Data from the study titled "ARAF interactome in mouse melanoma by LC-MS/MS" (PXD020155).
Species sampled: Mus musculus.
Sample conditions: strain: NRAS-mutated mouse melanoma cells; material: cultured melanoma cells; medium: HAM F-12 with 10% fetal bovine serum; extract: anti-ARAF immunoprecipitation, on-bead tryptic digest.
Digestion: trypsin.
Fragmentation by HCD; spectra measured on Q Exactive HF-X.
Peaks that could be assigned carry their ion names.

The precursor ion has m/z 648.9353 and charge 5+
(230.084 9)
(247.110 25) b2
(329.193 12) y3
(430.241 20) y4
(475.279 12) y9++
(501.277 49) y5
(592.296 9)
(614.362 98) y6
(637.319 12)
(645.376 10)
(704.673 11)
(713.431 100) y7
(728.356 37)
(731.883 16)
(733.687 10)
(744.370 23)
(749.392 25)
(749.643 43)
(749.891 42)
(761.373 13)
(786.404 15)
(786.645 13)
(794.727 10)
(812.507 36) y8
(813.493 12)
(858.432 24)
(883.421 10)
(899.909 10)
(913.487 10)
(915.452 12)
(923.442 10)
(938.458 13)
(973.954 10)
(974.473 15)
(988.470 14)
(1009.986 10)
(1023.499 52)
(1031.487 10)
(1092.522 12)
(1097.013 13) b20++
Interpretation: VM[Oxidation]ATTGGTNLRDDIMRLDDTVHVVIATPGR
Confidence: fairly high
PTMs: oxidation on M2
Intensity explained: 41%
Bonds covered: 9 of 29
From protein: Probable ATP-dependent RNA helicase DDX6 (Ddx6, P54823)
Residues: 196-225
Organism: Mus musculus
Measured neutral mass: 3239.640 Da